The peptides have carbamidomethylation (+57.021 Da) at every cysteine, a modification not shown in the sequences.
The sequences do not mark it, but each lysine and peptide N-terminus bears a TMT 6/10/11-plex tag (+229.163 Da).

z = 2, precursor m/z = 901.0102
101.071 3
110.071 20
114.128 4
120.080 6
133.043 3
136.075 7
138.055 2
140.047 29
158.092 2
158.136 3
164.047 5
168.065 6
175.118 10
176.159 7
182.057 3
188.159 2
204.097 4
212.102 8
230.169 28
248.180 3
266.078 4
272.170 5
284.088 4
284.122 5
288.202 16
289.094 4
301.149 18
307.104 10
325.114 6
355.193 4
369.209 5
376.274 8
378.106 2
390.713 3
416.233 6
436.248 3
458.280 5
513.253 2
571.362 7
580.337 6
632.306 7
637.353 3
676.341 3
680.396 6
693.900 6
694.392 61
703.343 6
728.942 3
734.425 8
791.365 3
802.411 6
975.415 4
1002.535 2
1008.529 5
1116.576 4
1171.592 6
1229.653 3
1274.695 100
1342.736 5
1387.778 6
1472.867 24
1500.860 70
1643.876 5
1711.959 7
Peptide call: GESEAVKDLLPNA
Estimated probability: 99%
Modified residues: only the fixed ones
Molecular formula: C73[13C]8H135N17[15N]2O26
Error: +1.3 ppm
Protein's organism: Nematostella vectensis
Order not fixed by the main ion series: G1-E2, S3-E4
Peak labels:
y2: 204.097
y3: 301.149
b2: 416.233
b4: 632.306
b5: 703.343
b6: 802.411
b7++: 580.337
b8: 1274.695
b9: 1387.778
b9++: 694.392
b10: 1500.860
b12: 1711.959
y3-NH3: 284.122
a10: 1472.867
int. PN: 212.102
tag ion: 230.169

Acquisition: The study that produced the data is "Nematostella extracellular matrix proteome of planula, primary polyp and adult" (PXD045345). Species of origin: Nematostella vectensis. Recorded for this sample: material: decellularized mesoglea (extracellular matrix). Protease for the digest: trypsin. Measured on Q Exactive.